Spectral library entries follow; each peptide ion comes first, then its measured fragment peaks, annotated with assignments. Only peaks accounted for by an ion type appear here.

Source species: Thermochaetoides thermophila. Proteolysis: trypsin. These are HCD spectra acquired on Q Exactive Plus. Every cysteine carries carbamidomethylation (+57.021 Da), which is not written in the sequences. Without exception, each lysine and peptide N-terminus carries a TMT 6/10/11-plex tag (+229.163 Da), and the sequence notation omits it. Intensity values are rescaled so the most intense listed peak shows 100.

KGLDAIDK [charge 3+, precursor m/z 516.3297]
230.170	24	whole tag
294.217	4	b1++
322.728	4	b2++
376.275	28	y1
379.270	8	b3++
436.783	100	b4++
472.302	16	b5++
491.302	19	y2
510.328	7	p-H2O+++
528.844	10	b6++
586.357	27	b7++
604.386	9	y3
675.423	37	y4
790.451	8	y5
872.560	5	b4
960.557	4	y7
Confidence in the match: 99%

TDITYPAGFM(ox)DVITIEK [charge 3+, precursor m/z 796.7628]
120.080	24	imm F
136.075	8	imm Y
226.118	10	int. PAG
230.169	28	whole tag
263.068	13	int. M(ox)D
376.274	39	y1
446.243	9	b2
467.157	11	int. GFM(ox)D
505.317	56	y2
559.325	10	b3
618.401	33	y3
635.248	38	int. PAGFM(ox)D
642.366	9	b4-H2O
660.375	34	b4
719.448	77	y4
805.425	19	b5-H2O
823.438	100	b5
832.533	57	y5
991.527	39	b7
1046.632	11	y7
1048.546	33	b8
1167.623	7	a9
1195.616	19	b9
Confidence in the match: 99%